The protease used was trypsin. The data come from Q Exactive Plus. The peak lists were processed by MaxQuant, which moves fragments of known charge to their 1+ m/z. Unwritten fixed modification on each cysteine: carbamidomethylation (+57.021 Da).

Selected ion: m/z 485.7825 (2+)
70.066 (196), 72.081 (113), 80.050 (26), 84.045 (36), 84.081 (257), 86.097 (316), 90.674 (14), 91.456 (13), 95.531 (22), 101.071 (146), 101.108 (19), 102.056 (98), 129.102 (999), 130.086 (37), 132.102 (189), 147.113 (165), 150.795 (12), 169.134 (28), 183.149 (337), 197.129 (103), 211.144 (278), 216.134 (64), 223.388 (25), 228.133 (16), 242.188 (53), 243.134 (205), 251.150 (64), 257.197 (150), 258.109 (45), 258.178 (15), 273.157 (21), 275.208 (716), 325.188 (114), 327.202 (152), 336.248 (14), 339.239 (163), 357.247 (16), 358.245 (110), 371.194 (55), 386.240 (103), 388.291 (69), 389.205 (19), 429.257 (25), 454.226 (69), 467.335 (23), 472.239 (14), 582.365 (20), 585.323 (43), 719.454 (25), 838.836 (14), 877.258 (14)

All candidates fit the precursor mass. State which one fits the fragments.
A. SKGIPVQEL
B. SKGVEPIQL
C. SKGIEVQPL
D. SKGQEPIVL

It's A: SKGIPVQEL.

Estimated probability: 0.99
Interpreted peaks: immonium L/I at 86.097; immonium K-NH3 at 84.081; y2-H2O at 243.134; immonium P at 70.066; y1 at 132.102; immonium Q at 101.071; internal PVQ at 325.188; immonium V at 72.081; a4 at 358.245; b4 at 386.240; immonium E at 102.056; b2 at 216.134; y3-H2O at 371.194; y5 at 585.323; immonium E-H2O at 84.045; b3 at 273.157; b6 at 582.365; immonium K at 101.108; y3 at 389.205